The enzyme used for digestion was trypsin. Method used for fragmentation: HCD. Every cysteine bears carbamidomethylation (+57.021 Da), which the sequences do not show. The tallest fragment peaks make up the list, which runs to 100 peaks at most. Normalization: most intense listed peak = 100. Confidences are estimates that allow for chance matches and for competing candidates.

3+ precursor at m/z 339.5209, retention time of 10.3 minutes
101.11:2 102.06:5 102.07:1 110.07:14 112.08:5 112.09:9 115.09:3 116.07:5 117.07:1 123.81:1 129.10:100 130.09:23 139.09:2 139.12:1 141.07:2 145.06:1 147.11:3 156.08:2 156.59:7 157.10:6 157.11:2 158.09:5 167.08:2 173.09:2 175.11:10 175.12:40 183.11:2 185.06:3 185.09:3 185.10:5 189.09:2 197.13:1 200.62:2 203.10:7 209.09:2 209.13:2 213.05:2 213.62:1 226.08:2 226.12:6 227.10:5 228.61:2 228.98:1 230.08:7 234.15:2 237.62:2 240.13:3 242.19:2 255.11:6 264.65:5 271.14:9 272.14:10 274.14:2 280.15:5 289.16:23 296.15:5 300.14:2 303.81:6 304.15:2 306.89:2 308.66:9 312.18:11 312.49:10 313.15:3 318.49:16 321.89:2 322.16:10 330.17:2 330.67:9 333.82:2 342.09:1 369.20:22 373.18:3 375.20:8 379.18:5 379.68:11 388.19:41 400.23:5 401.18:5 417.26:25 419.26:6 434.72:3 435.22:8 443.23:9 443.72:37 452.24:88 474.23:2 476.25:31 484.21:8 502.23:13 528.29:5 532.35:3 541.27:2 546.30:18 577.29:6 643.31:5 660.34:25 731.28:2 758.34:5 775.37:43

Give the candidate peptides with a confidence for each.
* LKDNEKNR (0.99)

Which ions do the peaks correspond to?
101.11 imm K, 102.06 imm E, 112.09 imm R-NH3, 157.11 y1-H2O, 158.09 y1-NH3, 175.12 y1, 200.62 y3-NH3++, 209.13 y3++, 230.08 int(DN), 242.19 b2, 264.65 y4-H2O++, 272.14 y2-NH3, 289.16 y2, 322.16 y5-NH3++, 330.67 y5++, 379.18 y6-H2O++, 379.68 y6-NH3++, 388.19 y6++, 400.23 y3-NH3, 417.26 y3, 443.23 y7-H2O++, 443.72 y7-NH3++, 452.24 y7++, 528.29 y4-H2O, 546.30 y4, 643.31 y5-NH3, 660.34 y5, 758.34 y6-NH3, 775.37 y6

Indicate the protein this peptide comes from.
Spliceosome RNA helicase DDX39B (DDX39B, Q13838), residues 269 to 276.

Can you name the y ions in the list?
y1, y2, y3, y4, y5, y6 and y7.

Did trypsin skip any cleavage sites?
The number of missed sites is 2: after K2 and K6.

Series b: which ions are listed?
b2.